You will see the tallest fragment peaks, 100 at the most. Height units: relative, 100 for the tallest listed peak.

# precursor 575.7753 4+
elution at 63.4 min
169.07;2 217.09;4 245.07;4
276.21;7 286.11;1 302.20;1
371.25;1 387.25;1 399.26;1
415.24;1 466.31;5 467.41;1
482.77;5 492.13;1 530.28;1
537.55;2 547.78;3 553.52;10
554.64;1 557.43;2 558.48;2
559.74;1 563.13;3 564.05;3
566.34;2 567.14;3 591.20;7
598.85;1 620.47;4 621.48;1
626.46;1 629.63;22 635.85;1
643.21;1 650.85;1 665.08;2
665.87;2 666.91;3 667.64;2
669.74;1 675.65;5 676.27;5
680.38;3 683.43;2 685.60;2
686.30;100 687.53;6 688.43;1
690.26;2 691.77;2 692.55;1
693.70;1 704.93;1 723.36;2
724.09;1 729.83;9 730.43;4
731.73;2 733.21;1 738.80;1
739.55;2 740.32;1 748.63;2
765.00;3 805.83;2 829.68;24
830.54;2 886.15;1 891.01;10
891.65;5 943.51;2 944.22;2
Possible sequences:
1. IMGLDLPDGGHLTHGFM(ox)TDTR (very strong, 99%)
Mods: oxidation on M17 | Formula: C98H154N28O32S2 | Calculated monoisotopic mass: 2299.0725 Da | Explained intensity: 55% | Cleavages seen: 4 of 20 | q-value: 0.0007 | Order not fixed by the main ion series: I1-M2, G3-L4, D5-L6, P7-D19, T20-R21
Fragment assignments: 217.09 a2, 245.07 b2, 276.21 y2, 553.52 y15+++ or b11++, 629.63 y17+++, 686.30 y19+++, 729.83 b14++ or y20+++, 829.68 y15++

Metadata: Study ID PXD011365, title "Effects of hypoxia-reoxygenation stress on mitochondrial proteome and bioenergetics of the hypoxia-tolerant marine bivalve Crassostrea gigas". The sample comes from Magallana gigas. Recorded for this sample: material: gill mitochondria. Proteins were subjected to digestion with trypsin. Tandem mass spectra were obtained by CID. Fragment m/z values are accurate only to about 0.5.